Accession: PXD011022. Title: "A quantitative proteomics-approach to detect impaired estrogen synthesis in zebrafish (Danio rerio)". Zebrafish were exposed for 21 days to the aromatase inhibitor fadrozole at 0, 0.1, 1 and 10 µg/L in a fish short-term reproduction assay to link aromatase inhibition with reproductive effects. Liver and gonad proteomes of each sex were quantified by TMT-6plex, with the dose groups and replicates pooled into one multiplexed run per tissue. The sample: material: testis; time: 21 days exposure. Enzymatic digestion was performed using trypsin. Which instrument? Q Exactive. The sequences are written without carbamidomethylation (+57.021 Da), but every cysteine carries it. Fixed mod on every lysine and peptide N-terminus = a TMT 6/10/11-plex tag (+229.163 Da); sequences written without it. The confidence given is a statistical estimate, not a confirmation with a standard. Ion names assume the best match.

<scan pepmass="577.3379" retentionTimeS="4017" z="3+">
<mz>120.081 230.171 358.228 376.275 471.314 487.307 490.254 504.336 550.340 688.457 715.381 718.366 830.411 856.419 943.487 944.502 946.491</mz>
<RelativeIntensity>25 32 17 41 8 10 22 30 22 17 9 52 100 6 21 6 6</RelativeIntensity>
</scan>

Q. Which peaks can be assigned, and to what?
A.
376.275 → y1
504.336 → y2
688.457 → y4
358.228 → b1
471.314 → b2
715.381 → b4
830.411 → b5
943.487 → b6
487.307 → y2-NH3
230.171 → whole tag

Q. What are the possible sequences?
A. QLEDDLVALQK
Confidence: 99%

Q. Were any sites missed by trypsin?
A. Missed sites: 0.

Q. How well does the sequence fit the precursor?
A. Theoretical m/z = 577.3415, thus error = -6.3 ppm.

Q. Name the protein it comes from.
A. Tropomyosin alpha-1 chain (tpma, P13104), residues 38 to 48.